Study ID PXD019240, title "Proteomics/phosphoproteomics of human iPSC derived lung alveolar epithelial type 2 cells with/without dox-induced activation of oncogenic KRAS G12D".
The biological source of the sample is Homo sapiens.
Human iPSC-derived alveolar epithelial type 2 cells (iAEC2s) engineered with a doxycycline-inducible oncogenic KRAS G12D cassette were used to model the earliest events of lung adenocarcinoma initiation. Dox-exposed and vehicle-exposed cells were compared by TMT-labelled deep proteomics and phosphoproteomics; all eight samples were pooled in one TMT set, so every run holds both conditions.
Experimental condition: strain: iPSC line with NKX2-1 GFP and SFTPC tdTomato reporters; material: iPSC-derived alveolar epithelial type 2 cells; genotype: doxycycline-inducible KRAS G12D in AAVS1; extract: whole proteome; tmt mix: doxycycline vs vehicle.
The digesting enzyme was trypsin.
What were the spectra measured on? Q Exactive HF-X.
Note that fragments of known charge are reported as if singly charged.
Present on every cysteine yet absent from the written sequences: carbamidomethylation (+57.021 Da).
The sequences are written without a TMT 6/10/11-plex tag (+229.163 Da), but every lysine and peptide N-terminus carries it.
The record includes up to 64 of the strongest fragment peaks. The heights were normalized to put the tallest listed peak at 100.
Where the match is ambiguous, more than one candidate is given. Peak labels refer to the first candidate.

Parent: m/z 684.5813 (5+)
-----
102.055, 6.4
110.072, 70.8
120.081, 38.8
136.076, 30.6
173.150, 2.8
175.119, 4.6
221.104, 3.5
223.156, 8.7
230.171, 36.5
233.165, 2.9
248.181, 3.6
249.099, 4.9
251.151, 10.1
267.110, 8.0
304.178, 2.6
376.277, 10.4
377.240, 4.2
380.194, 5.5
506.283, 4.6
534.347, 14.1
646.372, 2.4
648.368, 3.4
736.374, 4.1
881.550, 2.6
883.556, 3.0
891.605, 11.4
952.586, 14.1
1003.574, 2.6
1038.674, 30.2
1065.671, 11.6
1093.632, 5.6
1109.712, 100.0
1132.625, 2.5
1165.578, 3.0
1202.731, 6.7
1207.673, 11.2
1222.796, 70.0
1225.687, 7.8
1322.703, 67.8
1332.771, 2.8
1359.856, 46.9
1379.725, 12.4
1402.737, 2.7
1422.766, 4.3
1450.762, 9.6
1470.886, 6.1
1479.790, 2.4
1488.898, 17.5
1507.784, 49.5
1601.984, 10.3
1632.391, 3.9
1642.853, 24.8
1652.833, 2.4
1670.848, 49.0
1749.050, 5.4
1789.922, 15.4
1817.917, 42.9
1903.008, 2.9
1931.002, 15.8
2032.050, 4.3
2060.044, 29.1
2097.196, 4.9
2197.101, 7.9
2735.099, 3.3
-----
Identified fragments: {"376.277": "y1 +K", "534.347": "y3 +GT", "891.605": "y4 +K", "1038.674": "y5 +F", "1109.712": "y6 +A", "1222.796": "y7 +L", "1359.856": "y8 +H", "1488.898": "y9 +E", "1601.984": "y10 +L", "1749.050": "y11 +F", "2097.196": "y15", "377.240": "b1 +F", "506.283": "b2 +E", "736.374": "b4 +TE", "1093.632": "b5 +K", "1207.673": "b6 +N", "1322.703": "b7 +N[Deamidated]", "1379.725": "b8 +G", "1450.762": "b9 +A", "1507.784": "b10 +G", "1670.848": "b11 +Y", "1817.917": "b12 +F", "1931.002": "b13 +L", "2060.044": "b14 +E", "2197.101": "b15 +H", "1470.886": "y9-H2O", "1652.833": "b11-H2O", "1422.766": "a9", "1479.790": "a10", "1642.853": "a11", "1789.922": "a12", "1903.008": "a13", "2032.050": "a14", "223.156": "int(HL-CO)", "249.099": "int(EH-H2O)", "251.151": "int(HL)", "267.110": "int(EH)", "380.194": "int(LEH)", "102.055": "imm. E", "110.072": "imm. H", "120.081": "imm. F", "136.076": "imm. Y", "230.171": "intact tag"}
Best hit: FETEKNN[Deamidated]GAGYFLEHLAFKGTK
How sure: 0.98
Modifications: deamidation on N7
Explained intensity: 91%
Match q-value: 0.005
Protein: Cytochrome b-c1 complex subunit 1, mitochondrial (UQCRC1, P31930)
Position in protein: 81-102
Taxon: Homo sapiens
Observed mass: 3417.870 Da
Stretches of unproven order: T3-E4, G20-T21